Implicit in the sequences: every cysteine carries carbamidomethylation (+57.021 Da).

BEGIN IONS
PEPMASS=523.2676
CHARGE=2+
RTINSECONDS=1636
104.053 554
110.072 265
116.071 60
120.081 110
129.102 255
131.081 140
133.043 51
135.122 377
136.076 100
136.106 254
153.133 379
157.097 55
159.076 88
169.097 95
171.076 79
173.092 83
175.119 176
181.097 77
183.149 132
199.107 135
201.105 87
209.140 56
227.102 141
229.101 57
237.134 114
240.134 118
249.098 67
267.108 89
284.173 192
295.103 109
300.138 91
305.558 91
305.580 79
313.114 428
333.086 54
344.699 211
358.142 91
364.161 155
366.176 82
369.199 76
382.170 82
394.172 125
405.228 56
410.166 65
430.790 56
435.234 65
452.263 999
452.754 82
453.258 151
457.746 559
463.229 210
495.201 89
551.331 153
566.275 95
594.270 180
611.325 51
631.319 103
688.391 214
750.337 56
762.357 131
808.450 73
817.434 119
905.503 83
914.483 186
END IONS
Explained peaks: M immonium 104.05, H immonium 110.07, y(1)-H2O 135.12, y(1)-NH3 136.11, y(1) 153.13, PA internal 169.10, PE-CO internal 199.11, a(2) 201.11, HV-CO internal 209.14, PE internal 227.10, b(2) 229.10, HV internal 237.13, EH-H2O internal 249.10, EH internal 267.11, y(2) 284.17, PAM internal 300.14, y(6)++ 344.70, b(3) 358.14, PEH internal 364.16, EHV internal 366.18, HVPA internal 405.23, y(4)-NH3 435.23, y(4) 452.26, y(4) isotope 453.26, y(8)++ 457.75, PEHV internal 463.23, b(4) 495.20, y(5) 551.33, a(5) 566.28, b(5) 594.27, PEHVPA internal 631.32, y(6) 688.39, b(7) 762.36, y(7) 817.43, y(8) 914.48
Suggested sequence: MPEHVPAMK[+6.0201]
Reliability: 99%
Modifications: a heavy SILAC label on K9
Molecular formula: C39[13C]6H74N12O12S2
Calculated mass: 1044.5192 Da
Explained intensity: 69%
Backbone bonds with an ion: 7 of 8
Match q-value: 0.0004
Protein match: Cartilage intermediate layer protein 1 (Cilp, Q66K08)
Protein positions: 689-697
Protein's organism: Mus musculus

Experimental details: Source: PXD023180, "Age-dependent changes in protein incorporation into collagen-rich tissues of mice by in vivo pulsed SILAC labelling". Sample: Mus musculus. Recorded for this sample: treatment: pulsed SILAC heavy lysine diet. Protein cleavage by trypsin. Acquired with HCD fragmentation.